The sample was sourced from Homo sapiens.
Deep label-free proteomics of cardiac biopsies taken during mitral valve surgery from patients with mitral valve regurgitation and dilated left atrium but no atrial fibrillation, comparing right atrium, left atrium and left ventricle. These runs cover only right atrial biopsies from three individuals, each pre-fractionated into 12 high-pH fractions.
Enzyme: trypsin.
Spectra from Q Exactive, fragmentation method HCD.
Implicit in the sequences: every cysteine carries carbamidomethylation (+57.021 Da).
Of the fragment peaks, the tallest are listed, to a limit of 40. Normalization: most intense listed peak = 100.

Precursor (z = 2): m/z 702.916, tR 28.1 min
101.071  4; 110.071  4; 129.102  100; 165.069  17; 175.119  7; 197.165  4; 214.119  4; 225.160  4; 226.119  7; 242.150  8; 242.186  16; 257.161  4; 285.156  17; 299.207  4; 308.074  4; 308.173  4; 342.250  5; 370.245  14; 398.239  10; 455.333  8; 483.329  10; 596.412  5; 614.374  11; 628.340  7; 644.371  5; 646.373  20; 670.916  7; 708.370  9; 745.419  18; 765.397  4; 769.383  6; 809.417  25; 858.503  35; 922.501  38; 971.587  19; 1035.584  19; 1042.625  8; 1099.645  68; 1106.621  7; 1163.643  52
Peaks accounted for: y1 +R 175.12; y6 708.37; y7 +T 809.42; y8 +L 922.50; y9 +I 1035.58; y10 +A 1106.62; y11 +G 1163.64; y12^2 +K 646.37; b2 +LK 242.19; b3 +G 299.21; b4 +A 370.25; b5 +I 483.33; b6 +L 596.41; y6-CH4SO 644.37; y7-CH4SO 745.42; y8-CH4SO 858.50; y9-CH4SO 971.59; y10-CH4SO 1042.63; y11-CH4SO 1099.65; y12-CH4SO^2 614.37; b2-NH3 225.16; a4 342.25; a5 455.33; prec-CH4SO^2 670.92; internal-GAI 242.15; internal-KGA 257.16
What it could be: {"LKGAILTTM(ox)LATR": "confident"}
Formula: C61H113N17O18S
Calculated mass: 1403.8170 Da
Backbone bonds with an ion: 8 of 12
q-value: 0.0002
Order not fixed by the main ion series: T8-T12